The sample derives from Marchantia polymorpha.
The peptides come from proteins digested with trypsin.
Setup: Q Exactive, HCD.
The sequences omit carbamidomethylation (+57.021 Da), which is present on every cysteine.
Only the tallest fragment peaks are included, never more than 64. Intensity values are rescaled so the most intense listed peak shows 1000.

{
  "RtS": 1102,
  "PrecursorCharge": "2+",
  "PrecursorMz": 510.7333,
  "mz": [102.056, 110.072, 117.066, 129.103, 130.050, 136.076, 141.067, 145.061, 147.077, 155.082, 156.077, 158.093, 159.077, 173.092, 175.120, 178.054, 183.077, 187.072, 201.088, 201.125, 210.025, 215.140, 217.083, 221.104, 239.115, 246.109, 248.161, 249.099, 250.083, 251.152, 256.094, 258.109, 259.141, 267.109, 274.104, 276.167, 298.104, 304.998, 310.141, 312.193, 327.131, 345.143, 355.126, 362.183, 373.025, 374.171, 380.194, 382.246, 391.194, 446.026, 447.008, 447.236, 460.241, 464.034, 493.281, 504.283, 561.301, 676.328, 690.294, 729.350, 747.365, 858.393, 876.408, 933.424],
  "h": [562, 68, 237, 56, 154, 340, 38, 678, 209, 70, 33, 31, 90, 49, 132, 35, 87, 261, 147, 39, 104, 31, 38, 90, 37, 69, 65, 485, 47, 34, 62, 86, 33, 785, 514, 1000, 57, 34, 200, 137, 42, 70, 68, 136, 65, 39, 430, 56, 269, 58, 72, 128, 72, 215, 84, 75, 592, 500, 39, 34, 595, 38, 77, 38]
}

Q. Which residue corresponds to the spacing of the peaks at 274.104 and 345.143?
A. The gap is 71.039, which matches alanine (A), residue mass 71.037.

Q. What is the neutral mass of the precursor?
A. It comes to 1019.452 Da, via (m/z − 1.00728) × 2.

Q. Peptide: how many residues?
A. Its length is 10 residues.

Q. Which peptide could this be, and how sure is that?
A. SGEADGLDTR, probability 0.99

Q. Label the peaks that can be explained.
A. 175.120 y1, 276.167 y2, 391.194 y3, 504.283 y4, 561.301 y5, 676.328 y6, 747.365 y7, 876.408 y8, 933.424 y9, 145.061 b2, 274.104 b3, 345.143 b4, 158.093 y1-NH3, 259.141 y2-NH3, 374.171 y3-NH3, 729.350 y7-H2O, 858.393 y8-H2O, 256.094 b3-H2O, 327.131 b4-H2O, 117.066 a2, 246.109 a3, 159.077 internal GE-CO, 173.092 internal EA-CO, 183.077 internal EA-H2O, 187.072 internal GE, 201.088 internal EA, 217.083 internal DT, 258.109 internal GEA, 102.056 imm E